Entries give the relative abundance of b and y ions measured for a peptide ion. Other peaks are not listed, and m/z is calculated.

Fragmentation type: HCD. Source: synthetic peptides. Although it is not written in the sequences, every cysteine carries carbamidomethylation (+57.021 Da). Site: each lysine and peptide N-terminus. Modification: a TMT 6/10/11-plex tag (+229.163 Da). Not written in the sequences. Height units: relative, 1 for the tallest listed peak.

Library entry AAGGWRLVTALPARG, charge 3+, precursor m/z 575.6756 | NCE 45
[
232.140 Th / 0.137 y2
301.207 Th / 0.505 b1
303.178 Th / 0.105 y3
372.244 Th / 0.274 b2
400.230 Th / 0.716 y4
414.738 Th / 0.253 b6^2
429.266 Th / 0.453 b3
471.280 Th / 0.179 b7^2
486.287 Th / 1.000 b4
513.314 Th / 0.379 y5
520.814 Th / 0.137 b8^2
527.330 Th / 0.137 y10^2
571.338 Th / 0.432 b9^2
584.352 Th / 0.432 y6
606.856 Th / 0.726 b10^2
663.398 Th / 0.358 b11^2
672.367 Th / 0.295 b5
685.399 Th / 0.853 y7
784.468 Th / 0.769 y8
897.552 Th / 0.537 y9
]

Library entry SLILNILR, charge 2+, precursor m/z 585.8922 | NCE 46
[
175.119 Th / 0.870 y1
288.203 Th / 0.110 y2
317.202 Th / 0.360 b1
401.287 Th / 0.080 y3
430.286 Th / 0.760 b2
543.370 Th / 1.000 b3
628.414 Th / 0.100 y5
656.454 Th / 0.590 b4
741.498 Th / 0.090 y6
770.497 Th / 0.590 b5
854.582 Th / 0.060 y7
883.581 Th / 0.030 b6
]

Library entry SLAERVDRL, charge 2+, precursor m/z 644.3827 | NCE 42
[
288.203 Th / 0.640 y2
317.202 Th / 0.240 b1
393.737 Th / 0.110 b5^2
403.230 Th / 0.050 y3
430.286 Th / 0.220 b2
500.785 Th / 0.610 b7^2
501.323 Th / 0.230 b3
502.298 Th / 0.050 y4
578.835 Th / 1.000 b8^2
630.366 Th / 0.290 b4
1000.562 Th / 0.400 b7
]

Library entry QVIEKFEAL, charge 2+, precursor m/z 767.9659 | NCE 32
[
203.139 Th / 0.010 y2
358.229 Th / 0.440 b1
457.297 Th / 0.290 b2
528.845 Th / 0.200 b5^2
570.381 Th / 0.170 b3
602.379 Th / 0.260 b6^2
666.900 Th / 1.000 b7^2
699.424 Th / 0.170 b4
702.419 Th / 0.590 b8^2
836.508 Th / 0.160 y5
965.551 Th / 0.120 y6
1078.635 Th / 0.180 y7
1177.703 Th / 0.190 y8
]

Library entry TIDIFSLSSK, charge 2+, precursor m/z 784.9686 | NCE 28
[
331.218 Th / 0.280 b1
376.276 Th / 0.180 y1
444.302 Th / 0.250 b2
463.308 Th / 0.190 y2
550.340 Th / 0.280 y3
559.329 Th / 1.000 b3
663.424 Th / 0.120 y4
672.413 Th / 0.330 b4
750.456 Th / 0.260 y5
819.481 Th / 0.200 b5
897.524 Th / 0.290 y6
906.513 Th / 0.090 b6
1010.608 Th / 0.410 y7
1019.597 Th / 0.070 b7
1106.630 Th / 0.050 b8
1125.635 Th / 0.140 y8
1238.719 Th / 0.100 y9
]

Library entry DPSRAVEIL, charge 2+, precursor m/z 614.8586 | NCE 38
[
132.102 Th / 0.070 y1
245.186 Th / 0.080 y2
343.195 Th / 0.170 b4^2
345.197 Th / 0.960 b1
378.714 Th / 0.060 b5^2
428.248 Th / 0.080 b6^2
442.250 Th / 0.020 b2
492.769 Th / 0.830 b7^2
529.282 Th / 0.040 b3
549.311 Th / 0.180 b8^2
700.435 Th / 0.020 y6
787.467 Th / 0.020 y7
855.489 Th / 0.020 b6
884.520 Th / 1.000 y8
984.531 Th / 0.050 b7
]

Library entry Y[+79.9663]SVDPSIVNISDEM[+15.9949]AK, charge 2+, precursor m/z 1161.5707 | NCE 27
[
376.276 Th / 0.090 y1
447.313 Th / 0.040 y2
473.200 Th / 0.060 b1
560.232 Th / 0.030 b2
594.348 Th / 0.020 y3
659.300 Th / 0.070 b3
723.391 Th / 0.110 y4
774.327 Th / 1.000 b4
838.418 Th / 0.020 y5
925.450 Th / 0.070 y6
958.412 Th / 0.010 b6
1038.534 Th / 0.020 y7
1071.496 Th / 0.030 b7
1152.577 Th / 0.250 y8
1170.565 Th / 0.070 b8
1251.645 Th / 0.040 y9
1284.607 Th / 0.020 b9
1397.692 Th / 0.040 b10
1548.814 Th / 0.280 y12
1599.750 Th / 0.050 b12
1663.841 Th / 0.020 y13
]

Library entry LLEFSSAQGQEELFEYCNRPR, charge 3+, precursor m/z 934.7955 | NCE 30
[
175.119 Th / 0.222 y1
272.172 Th / 0.537 y2
343.254 Th / 1.000 b1
433.208 Th / 0.463 y6^2
456.338 Th / 0.370 b2
585.381 Th / 0.889 b3
627.806 Th / 0.315 y9^2
692.327 Th / 0.296 y10^2
732.449 Th / 0.407 b4
756.849 Th / 0.130 y11^2
819.481 Th / 0.352 b5
849.389 Th / 0.426 y13^2
906.513 Th / 0.333 b6
977.551 Th / 0.407 b7
1035.969 Th / 0.185 y17^2
1105.609 Th / 0.537 b8
1109.503 Th / 0.537 y18^2
1141.521 Th / 0.167 y8
1162.631 Th / 0.241 b9
1174.024 Th / 0.278 y19^2
1230.566 Th / 0.648 y20^2
1314.634 Th / 0.333 b20^2
1419.732 Th / 0.148 b11
]

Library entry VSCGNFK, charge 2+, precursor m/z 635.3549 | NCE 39
[
329.239 Th / 1.000 b1
376.276 Th / 0.710 y1
416.271 Th / 0.350 b2
523.344 Th / 0.370 y2
576.301 Th / 0.190 b3
633.323 Th / 0.180 b4
637.387 Th / 0.180 y3
694.409 Th / 0.360 y4
747.366 Th / 0.460 b5
854.439 Th / 0.230 y5
894.434 Th / 0.170 b6
941.471 Th / 0.950 y6
]

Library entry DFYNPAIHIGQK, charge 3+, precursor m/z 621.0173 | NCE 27
[
345.197 Th / 0.020 b1
376.276 Th / 0.090 y1
406.253 Th / 0.500 y5^2
462.795 Th / 0.100 y6^2
492.266 Th / 0.010 b2
504.334 Th / 0.100 y2
546.840 Th / 0.070 y8^2
561.356 Th / 1.000 y3
594.306 Th / 1.000 b8^2
650.848 Th / 0.460 b9^2
655.329 Th / 0.030 b3
674.440 Th / 0.410 y4
679.359 Th / 0.100 b10^2
743.388 Th / 0.030 b11^2
758.927 Th / 0.010 y11^2
769.372 Th / 0.190 b4
811.499 Th / 0.190 y5
924.583 Th / 0.040 y6
937.462 Th / 0.150 b6
1050.546 Th / 0.230 b7
]